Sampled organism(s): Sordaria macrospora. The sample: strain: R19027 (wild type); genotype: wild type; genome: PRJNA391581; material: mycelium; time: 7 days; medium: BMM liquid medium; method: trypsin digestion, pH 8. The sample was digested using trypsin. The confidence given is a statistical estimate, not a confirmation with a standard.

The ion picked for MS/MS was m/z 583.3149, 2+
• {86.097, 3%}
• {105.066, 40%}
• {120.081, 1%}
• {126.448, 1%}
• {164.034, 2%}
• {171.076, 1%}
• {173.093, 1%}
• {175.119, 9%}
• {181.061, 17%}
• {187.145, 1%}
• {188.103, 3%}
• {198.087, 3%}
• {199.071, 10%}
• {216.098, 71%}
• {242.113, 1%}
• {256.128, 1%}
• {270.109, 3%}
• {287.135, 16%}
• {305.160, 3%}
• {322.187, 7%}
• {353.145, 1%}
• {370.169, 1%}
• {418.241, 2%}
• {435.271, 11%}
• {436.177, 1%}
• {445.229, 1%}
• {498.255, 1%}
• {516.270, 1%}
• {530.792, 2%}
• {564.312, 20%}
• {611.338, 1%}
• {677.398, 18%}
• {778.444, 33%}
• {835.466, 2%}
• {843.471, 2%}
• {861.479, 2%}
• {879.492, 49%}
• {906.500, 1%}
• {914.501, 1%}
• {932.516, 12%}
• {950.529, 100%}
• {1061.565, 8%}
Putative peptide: SQATTLEIFR, very strong
Modifications: none; Bond coverage: 8 of 9; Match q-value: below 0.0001; Order not fixed by the main ion series: S1-Q2
Peak annotations:
950.53  y8
216.10  b2
879.49  y7
778.44  y6
564.31  y4
677.40  y5
287.14  b3
932.52  y8-H2O
435.27  y3
199.07  b2-NH3
175.12  y1
1061.57  y9-NH3
322.19  y2
188.10  a2
270.11  b3-NH3
305.16  y2-NH3
198.09  b2-H2O
86.10  Imm-L/I
530.79  y9-H2O++
418.24  y3-NH3
861.48  y7-H2O
173.09  AT internal
370.17  b4-H2O
445.23  TTLE internal
120.08  Imm-F